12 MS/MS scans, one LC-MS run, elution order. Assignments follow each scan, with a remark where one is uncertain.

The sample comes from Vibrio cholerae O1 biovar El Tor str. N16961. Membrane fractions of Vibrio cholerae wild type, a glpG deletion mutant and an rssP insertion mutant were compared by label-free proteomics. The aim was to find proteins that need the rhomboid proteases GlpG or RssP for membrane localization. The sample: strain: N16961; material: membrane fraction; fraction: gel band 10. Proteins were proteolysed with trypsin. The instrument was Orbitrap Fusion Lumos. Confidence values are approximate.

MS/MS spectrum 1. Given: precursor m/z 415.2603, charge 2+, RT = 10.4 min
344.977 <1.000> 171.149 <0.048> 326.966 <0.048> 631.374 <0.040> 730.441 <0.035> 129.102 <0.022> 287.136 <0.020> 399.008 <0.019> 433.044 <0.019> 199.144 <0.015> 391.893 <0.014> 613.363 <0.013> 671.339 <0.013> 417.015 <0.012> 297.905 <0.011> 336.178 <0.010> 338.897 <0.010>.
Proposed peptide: VVEQVKK, probability 90%
Theoretical neutral mass: 828.5069 Da; Precursor mass error: -1.0 ppm; Explained intensity: 13%; Protein: Elongation factor G 2 (fusA2, Q9KPM5); Species: Vibrio cholerae
Peak identities:
- 129.102: y1-H2O
- 171.149: a2
- 199.144: b2
- 613.363: y5-H2O
- 631.374: y5
- 730.441: y6

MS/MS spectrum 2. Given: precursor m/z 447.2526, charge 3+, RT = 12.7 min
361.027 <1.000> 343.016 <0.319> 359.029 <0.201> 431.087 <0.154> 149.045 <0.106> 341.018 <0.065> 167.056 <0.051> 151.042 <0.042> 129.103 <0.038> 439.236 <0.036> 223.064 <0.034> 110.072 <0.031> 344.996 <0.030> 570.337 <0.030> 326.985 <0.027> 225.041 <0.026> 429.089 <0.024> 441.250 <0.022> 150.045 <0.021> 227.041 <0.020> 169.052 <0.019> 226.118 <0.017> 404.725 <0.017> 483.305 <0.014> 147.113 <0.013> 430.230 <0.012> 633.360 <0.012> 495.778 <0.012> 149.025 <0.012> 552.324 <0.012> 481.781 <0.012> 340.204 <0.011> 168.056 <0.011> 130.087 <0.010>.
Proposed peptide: RLNVSHTSIANK, probability 90%
Theoretical neutral mass: 1338.7368 Da; Precursor mass error: -0.6 ppm; Explained intensity: 10%; Protein: HTH-type transcriptional regulatory protein TyrR (VC_1308, Q9KSE9); Species: Vibrio cholerae
Peak identities:
- 110.072: immonium H
- 129.103: y1-H2O
- 130.087: y1-NH3
- 147.113: y1
- 404.725: b7++
- 439.236: b8-H2O++
- 441.250: precursor-H2O+++
- 483.305: b4
- 495.778: b9-H2O++
- 552.324: b5-H2O
- 570.337: b5
- 633.360: y6

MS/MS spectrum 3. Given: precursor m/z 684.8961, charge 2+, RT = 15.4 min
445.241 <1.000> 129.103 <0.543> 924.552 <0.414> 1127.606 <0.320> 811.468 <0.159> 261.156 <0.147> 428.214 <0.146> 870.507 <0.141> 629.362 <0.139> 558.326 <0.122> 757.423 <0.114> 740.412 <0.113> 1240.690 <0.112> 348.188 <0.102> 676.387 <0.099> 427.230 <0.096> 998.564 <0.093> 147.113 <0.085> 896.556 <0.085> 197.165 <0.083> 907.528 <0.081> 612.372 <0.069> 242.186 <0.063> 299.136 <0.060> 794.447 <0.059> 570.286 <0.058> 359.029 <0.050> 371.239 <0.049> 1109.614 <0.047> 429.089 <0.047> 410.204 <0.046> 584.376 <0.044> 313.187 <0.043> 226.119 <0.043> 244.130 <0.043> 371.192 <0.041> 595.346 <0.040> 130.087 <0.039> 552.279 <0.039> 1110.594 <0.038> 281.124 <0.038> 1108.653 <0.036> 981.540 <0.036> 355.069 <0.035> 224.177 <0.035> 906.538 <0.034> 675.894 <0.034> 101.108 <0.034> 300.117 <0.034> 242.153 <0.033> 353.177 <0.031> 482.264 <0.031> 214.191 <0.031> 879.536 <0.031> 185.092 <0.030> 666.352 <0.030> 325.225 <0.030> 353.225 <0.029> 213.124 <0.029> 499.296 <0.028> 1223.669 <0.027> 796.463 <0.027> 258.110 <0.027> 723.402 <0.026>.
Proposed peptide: KIEQLQALPSNK, probability 99%
Theoretical neutral mass: 1367.7773 Da; Precursor mass error: +0.3 ppm; Explained intensity: 83%; Protein: Acyl-CoA synthetase (VC_A0139, Q9KN27); Species: Vibrio cholerae
Peak identities:
- 101.108: a1
- 129.103: y1-H2O
- 130.087: y1-NH3
- 147.113: y1
- 185.092: int PS
- 214.191: a2
- 224.177: b2-H2O
- 242.186: b2
- 244.130: y2-NH3
- 258.110: int EQ
- 261.156: y2
- 281.124: int PSN-H2O
- 299.136: int PSN
- 313.187: int LQA
- 348.188: y3
- 371.192: int IEQ
- 427.230: y4-H2O
- 428.214: y4-NH3
- 445.241: y4
- 482.264: b4-NH3
- 558.326: y5
- 584.376: a5
- 595.346: b5-NH3
- 612.372: b5
- 629.362: y6
- 675.894: precursor-H2O++
- 676.387: precursor-NH3++
- 723.402: b6-NH3
- 757.423: y7
- 794.447: b7-NH3
- 811.468: b7
- 870.507: y8
- 896.556: a8
- 906.538: b8-H2O
- 907.528: b8-NH3
- 924.552: b8
- 981.540: y9-NH3
- 998.564: y9
- 1127.606: y10
- 1223.669: y11-NH3
- 1240.690: y11

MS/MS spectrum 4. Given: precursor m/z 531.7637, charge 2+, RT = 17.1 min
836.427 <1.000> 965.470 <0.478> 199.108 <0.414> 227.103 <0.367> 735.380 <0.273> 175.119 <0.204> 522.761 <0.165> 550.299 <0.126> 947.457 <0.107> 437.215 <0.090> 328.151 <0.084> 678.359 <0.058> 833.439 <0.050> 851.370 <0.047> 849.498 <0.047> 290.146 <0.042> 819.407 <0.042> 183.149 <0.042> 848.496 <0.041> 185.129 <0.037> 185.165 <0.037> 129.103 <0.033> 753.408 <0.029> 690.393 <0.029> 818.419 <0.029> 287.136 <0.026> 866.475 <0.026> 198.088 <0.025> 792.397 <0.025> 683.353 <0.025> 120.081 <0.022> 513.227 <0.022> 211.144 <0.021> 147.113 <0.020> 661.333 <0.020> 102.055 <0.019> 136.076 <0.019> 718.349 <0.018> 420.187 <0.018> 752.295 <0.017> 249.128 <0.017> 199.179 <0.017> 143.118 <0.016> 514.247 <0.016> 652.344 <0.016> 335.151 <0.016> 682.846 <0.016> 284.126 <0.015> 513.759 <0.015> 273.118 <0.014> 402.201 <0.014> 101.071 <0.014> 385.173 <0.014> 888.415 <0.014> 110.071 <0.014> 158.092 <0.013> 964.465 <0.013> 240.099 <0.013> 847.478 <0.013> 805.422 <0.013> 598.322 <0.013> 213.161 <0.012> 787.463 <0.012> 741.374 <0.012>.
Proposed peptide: EQDPSIAFR, probability 55% or other, probability 45%
Peak identities:
- 101.071: immonium Q
- 102.055: a1
- 120.081: immonium F
- 158.092: y1-NH3
- 175.119: y1
- 240.099: b2-H2O
- 522.761: precursor-H2O++
- 690.393: y6
- 805.422: y7
- 888.415: b8

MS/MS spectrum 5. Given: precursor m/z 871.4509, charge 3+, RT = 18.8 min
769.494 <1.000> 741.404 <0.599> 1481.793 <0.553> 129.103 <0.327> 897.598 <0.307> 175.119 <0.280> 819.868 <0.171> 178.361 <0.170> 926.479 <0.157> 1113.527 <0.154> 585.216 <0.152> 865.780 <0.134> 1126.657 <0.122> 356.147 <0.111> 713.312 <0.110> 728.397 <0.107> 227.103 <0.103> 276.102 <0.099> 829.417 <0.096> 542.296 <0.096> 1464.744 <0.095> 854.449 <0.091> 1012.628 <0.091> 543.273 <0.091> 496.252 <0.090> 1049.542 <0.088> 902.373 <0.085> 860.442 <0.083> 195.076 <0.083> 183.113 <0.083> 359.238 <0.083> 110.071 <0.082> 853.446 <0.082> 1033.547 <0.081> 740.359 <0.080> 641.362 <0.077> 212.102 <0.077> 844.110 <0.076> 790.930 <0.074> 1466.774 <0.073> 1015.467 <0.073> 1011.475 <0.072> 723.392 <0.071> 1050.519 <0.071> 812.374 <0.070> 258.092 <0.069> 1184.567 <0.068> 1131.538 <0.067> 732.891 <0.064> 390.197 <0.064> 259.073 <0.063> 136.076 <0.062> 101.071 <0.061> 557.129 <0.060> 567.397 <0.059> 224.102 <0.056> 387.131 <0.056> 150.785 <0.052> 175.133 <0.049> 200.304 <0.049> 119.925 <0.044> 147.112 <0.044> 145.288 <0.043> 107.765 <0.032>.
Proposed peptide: QM(ox)QSGGKDALVPEENDKPTVIALR, probability 90%
Theoretical neutral mass: 2611.3276 Da; Precursor mass error: +1.3 ppm; Explained intensity: 59%; Protein: DNA-directed RNA polymerase subunit omega (rpoZ, Q9KNM3); Species: Vibrio cholerae
Peak identities:
- 101.071: a1
- 175.119: y1
- 212.102: b2-CH4SO
- 227.103: int PE
- 258.092: b2-H2O
- 259.073: b2-NH3
- 276.102: b2
- 356.147: int PEE
- 359.238: y3
- 387.131: b3-NH3
- 585.216: int PEEND
- 713.312: int PEENDK
- 732.891: y13-NH3++
- 741.404: y13++
- 769.494: y7
- 790.930: y14++
- 865.780: precursor-NH3+++
- 897.598: y8
- 902.373: b9-NH3
- 1012.628: y9
- 1015.467: b10-NH3
- 1113.527: b11-H2O
- 1126.657: y10
- 1131.538: b11
- 1464.744: y13-NH3
- 1481.793: y13

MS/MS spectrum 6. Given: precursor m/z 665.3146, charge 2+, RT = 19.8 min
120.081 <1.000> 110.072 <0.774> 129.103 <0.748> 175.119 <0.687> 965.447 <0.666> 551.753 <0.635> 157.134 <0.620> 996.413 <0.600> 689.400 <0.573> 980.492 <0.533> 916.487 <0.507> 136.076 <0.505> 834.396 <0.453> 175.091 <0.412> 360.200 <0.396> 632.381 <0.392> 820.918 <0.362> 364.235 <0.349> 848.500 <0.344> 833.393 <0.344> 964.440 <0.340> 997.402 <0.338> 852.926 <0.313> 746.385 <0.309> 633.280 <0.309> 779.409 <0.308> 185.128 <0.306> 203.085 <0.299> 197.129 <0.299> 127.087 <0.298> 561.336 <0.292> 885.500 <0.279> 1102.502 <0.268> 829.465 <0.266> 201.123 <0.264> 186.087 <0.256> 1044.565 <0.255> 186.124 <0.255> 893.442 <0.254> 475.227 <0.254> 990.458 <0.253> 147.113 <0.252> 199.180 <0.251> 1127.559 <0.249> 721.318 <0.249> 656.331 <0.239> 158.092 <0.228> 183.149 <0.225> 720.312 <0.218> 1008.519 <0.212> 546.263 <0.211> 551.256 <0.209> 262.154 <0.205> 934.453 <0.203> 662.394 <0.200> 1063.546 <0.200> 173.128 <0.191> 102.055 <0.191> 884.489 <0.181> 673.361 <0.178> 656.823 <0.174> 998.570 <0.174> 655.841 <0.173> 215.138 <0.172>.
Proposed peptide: AMFSNM(ox)ASSLVR, probability 90%
Theoretical neutral mass: 1328.6217 Da; Precursor mass error: -5.3 ppm; Explained intensity: 24%; Protein: Large ribosomal subunit protein bL17 (rplQ, Q9KP09); Species: Vibrio cholerae
Peak identities:
- 120.081: immonium F
- 158.092: y1-NH3
- 175.091: a2
- 175.119: y1
- 203.085: b2
- 561.336: y5
- 632.381: y6
- 779.409: y7
- 893.442: y8
- 916.487: y9-CH4SO
- 980.492: y9
- 1127.559: y10

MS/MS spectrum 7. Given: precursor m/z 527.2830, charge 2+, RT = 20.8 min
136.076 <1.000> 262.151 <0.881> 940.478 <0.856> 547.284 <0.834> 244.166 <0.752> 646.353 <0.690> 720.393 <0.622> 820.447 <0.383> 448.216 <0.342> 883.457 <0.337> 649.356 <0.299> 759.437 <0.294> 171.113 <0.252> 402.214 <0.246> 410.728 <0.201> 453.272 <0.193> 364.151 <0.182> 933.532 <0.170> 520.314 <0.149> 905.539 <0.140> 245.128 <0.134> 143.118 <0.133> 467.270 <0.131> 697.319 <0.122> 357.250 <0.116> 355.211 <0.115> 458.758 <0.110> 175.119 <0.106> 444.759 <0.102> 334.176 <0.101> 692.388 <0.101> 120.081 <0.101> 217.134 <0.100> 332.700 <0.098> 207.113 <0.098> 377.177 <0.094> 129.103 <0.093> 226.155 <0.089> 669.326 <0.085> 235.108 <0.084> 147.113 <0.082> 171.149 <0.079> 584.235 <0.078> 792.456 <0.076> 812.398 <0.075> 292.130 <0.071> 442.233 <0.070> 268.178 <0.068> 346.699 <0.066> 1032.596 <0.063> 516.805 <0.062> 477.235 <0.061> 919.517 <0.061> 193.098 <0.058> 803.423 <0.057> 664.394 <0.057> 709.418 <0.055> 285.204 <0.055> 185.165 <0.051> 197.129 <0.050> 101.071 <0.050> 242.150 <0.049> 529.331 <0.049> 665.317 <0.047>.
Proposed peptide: LGYAEYLPK, probability 99%
Theoretical neutral mass: 1052.5542 Da; Precursor mass error: -2.7 ppm; Explained intensity: 44%; Protein: Methyl-accepting chemotaxis protein (VC_0216, Q9KVD0); Species: Vibrio cholerae
Peak identities:
- 129.103: y1-H2O
- 136.076: immonium Y
- 143.118: a2
- 147.113: y1
- 171.113: b2
- 226.155: y2-H2O
- 244.166: y2
- 292.130: int GYA
- 334.176: b3
- 357.250: y3
- 364.151: int YAE
- 442.233: y7++
- 477.235: int AEYL
- 520.314: y4
- 649.356: y5
- 669.326: a6
- 697.319: b6
- 720.393: y6
- 883.457: y7
- 940.478: y8
Probable second peptide in the scan: KRPFYQIVVADSR, 3+, precursor 526.96. Ions: y1 175.119, y2 262.151, b2 285.204, y3 377.177, y4 448.216, y5 547.284, y6 646.353, b5 692.388, y7 759.437, b6 820.447, b7 933.532, b8 1032.596

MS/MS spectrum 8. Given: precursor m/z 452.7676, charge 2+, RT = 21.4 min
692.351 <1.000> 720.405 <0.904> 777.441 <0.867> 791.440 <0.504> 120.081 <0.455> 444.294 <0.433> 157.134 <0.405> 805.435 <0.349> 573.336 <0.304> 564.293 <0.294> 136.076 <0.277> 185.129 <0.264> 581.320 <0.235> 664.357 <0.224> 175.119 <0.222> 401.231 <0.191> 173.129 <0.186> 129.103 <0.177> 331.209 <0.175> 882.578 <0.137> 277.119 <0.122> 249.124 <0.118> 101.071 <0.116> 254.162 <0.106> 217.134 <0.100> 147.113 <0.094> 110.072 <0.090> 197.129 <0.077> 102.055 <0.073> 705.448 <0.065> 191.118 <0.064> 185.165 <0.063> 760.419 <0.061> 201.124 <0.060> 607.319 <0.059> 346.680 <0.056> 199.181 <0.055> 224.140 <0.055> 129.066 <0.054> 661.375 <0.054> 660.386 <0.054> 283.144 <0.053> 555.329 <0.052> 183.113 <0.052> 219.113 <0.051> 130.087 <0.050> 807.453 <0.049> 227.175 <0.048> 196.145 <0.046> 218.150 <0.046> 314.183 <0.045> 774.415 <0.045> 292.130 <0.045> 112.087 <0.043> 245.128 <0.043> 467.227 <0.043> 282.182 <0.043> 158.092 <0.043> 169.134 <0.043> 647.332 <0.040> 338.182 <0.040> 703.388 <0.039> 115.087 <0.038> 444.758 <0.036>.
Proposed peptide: LAFELGVR, probability 99%
Theoretical neutral mass: 903.5178 Da; Precursor mass error: +3.1 ppm; Explained intensity: 39%; Protein: Carbamoyl phosphate synthase large chain (carB, Q9KPH9); Species: Vibrio cholerae
Peak identities:
- 102.055: immonium E
- 112.087: immonium R-NH3
- 120.081: immonium F
- 157.134: a2
- 158.092: y1-NH3
- 175.119: y1
- 185.129: b2
- 314.183: b3-H2O
- 331.209: y3
- 444.294: y4
- 555.329: y5-H2O
- 573.336: y5
- 720.405: y6
- 774.415: y7-NH3
- 791.440: y7

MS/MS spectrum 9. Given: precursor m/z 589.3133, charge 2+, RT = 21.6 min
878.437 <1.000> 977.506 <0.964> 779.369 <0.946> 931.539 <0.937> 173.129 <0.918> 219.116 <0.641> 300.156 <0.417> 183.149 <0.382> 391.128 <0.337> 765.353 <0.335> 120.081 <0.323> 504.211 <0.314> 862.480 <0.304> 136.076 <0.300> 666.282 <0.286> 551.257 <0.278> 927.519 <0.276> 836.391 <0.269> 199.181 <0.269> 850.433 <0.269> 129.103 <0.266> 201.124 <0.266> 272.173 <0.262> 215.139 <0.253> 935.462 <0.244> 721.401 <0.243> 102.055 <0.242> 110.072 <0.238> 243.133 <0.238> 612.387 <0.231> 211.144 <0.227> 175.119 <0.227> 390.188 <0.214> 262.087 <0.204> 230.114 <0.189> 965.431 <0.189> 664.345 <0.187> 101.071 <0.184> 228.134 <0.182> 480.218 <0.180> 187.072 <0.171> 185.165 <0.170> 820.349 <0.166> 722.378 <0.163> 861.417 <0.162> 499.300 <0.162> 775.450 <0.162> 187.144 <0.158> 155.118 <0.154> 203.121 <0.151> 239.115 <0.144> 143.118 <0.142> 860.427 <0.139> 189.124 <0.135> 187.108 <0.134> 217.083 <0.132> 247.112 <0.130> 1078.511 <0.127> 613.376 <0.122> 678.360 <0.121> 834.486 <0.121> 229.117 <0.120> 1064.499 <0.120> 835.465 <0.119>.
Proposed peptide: SIDSYLNIPR, probability 99%
Theoretical neutral mass: 1176.6139 Da; Precursor mass error: -1.6 ppm; Explained intensity: 21%; Protein: Biotin carboxylase (VC_0295, Q9KV62); Species: Vibrio cholerae
Peak identities:
- 136.076: immonium Y
- 173.129: a2
- 175.119: y1
- 201.124: b2
- 272.173: y2
- 499.300: y4
- 612.387: y5
- 775.450: y6
- 862.480: y7
- 977.506: y8

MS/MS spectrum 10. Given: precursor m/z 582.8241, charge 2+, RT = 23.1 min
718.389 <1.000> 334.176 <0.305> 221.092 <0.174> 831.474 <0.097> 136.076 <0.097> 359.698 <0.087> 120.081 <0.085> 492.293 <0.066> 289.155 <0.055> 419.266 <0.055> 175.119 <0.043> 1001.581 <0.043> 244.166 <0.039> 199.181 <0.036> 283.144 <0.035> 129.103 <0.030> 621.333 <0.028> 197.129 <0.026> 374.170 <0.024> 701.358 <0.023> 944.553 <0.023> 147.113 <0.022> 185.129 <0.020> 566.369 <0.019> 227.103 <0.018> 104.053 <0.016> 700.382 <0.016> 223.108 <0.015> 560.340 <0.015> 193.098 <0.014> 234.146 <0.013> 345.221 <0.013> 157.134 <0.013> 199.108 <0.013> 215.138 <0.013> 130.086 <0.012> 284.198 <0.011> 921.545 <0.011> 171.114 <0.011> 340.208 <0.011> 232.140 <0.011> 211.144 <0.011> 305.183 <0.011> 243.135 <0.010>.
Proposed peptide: YGLIPEFIGR, probability 99%
Theoretical neutral mass: 1163.6339 Da; Precursor mass error: -0.2 ppm; Explained intensity: 82%; Protein: ATP-dependent Clp protease ATP-binding subunit ClpX (clpX, Q9KQS7); Species: Vibrio cholerae
Peak identities:
- 120.081: immonium F
- 136.076: immonium Y
- 171.114: int GL
- 175.119: y1
- 193.098: a2
- 199.108: int PE-CO
- 211.144: int IP
- 221.092: b2
- 227.103: int PE
- 232.140: y2
- 284.198: int GLI
- 334.176: b3
- 345.221: y3
- 359.698: y6++
- 374.170: int PEF
- 492.293: y4
- 621.333: y5
- 700.382: y6-H2O
- 701.358: y6-NH3
- 718.389: y6
- 831.474: y7
- 944.553: y8
- 1001.581: y9

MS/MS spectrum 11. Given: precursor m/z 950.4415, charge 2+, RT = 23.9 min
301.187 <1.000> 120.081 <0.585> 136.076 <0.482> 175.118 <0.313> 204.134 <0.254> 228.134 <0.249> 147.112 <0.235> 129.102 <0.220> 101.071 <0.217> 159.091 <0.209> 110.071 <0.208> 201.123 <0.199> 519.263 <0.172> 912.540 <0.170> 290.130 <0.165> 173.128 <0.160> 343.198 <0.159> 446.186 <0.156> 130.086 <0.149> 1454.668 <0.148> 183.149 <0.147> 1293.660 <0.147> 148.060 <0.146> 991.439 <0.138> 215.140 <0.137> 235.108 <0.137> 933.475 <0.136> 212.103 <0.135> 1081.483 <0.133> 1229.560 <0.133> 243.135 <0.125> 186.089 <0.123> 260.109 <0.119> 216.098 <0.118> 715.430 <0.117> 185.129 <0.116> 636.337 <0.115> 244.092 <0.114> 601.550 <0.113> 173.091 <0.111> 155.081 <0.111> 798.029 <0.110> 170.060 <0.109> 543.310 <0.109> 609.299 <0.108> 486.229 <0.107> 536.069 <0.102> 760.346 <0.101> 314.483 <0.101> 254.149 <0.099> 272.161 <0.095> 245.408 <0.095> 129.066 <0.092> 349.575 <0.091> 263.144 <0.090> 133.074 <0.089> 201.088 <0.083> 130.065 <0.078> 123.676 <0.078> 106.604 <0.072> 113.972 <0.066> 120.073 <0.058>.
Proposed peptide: WMQFNLM(ox)GAFDELPGK, probability 90%
Theoretical neutral mass: 1898.8695 Da; Precursor mass error: -0.6 ppm; Explained intensity: 34%; Protein: Outer membrane protein OmpK (VC_2305, Q9KPR1); Species: Vibrio cholerae
Peak identities:
- 101.071: immonium Q
- 120.081: immonium F
- 129.102: y1-H2O
- 130.086: y1-NH3
- 147.112: y1
- 159.091: immonium W
- 204.134: y2
- 290.130: a2
- 301.187: y3
- 446.186: b3
- 543.310: y5
- 933.475: y9

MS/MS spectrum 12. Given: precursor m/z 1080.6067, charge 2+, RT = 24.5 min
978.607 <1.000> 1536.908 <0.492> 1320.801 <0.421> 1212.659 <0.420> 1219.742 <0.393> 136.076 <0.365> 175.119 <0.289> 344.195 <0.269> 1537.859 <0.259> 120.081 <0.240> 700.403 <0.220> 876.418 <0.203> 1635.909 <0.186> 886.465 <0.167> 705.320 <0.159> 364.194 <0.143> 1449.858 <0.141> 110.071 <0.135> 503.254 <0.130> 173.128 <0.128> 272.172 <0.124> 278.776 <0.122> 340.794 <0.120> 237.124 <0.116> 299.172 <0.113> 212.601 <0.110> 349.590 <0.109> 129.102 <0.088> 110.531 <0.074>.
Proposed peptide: LFTYVSETGALPILGAIAAPR, probability 90%
Theoretical neutral mass: 2159.1990 Da; Precursor mass error: -0.1 ppm; Explained intensity: 48%; Protein: Ferritin (VC_0078, Q9KVR1); Species: Vibrio cholerae
Peak identities:
- 120.081: immonium F
- 136.076: immonium Y
- 175.119: y1
- 272.172: y2
- 344.195: b3-H2O
- 978.607: y10
- 1219.742: y13
- 1320.801: y14
- 1449.858: y15